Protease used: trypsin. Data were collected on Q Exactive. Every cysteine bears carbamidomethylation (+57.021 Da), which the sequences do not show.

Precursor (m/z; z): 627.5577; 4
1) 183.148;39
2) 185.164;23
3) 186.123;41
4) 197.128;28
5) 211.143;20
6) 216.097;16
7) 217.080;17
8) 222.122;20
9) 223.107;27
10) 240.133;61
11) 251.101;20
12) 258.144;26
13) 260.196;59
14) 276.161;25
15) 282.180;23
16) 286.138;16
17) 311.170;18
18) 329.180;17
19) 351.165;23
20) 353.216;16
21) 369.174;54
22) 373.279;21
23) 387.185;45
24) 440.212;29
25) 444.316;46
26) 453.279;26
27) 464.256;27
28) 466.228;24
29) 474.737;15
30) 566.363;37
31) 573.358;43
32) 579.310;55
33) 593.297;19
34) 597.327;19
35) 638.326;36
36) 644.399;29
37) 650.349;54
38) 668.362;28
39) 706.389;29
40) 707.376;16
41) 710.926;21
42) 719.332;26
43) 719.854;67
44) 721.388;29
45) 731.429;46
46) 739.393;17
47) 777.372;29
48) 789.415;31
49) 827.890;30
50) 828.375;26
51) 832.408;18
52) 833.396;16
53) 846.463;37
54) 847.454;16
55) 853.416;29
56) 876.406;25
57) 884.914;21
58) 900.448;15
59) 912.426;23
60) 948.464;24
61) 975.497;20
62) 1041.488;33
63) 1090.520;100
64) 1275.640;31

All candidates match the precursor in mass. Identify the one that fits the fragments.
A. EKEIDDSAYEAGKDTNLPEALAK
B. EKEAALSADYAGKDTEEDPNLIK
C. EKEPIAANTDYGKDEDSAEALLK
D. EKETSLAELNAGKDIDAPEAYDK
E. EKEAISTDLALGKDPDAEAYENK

Chosen: C (EKEPIAANTDYGKDEDSAEALLK).

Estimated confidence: 99%
Peak identities:
- 183.148: int. PI-CO
- 186.123: int. GK
- 211.143: int. PI
- 216.097: int. NT
- 217.080: int. TD
- 240.133: b2-H2O+
- 258.144: b2+
- 260.196: y2+
- 282.180: int. PIA
- 353.216: int. PIAA
- 369.174: b3-H2O+
- 373.279: y3+
- 387.185: b3+
- 444.316: y4+
- 466.228: b4-H2O+
- 573.358: y5+
- 579.310: b5-H2O+
- 597.327: b5+
- 638.326: y12++
- 644.399: y6+
- 650.349: b6-H2O+
- 668.362: b6+
- 719.854: y13++
- 721.388: b7-H2O+
- 731.429: y7+
- 739.393: b7+
- 777.372: y14++
- 827.890: y15++
- 846.463: y8+
- 876.406: y16-NH3++
- 884.914: y16++
- 975.497: y9+
- 1090.520: y10+
- 1275.640: y12+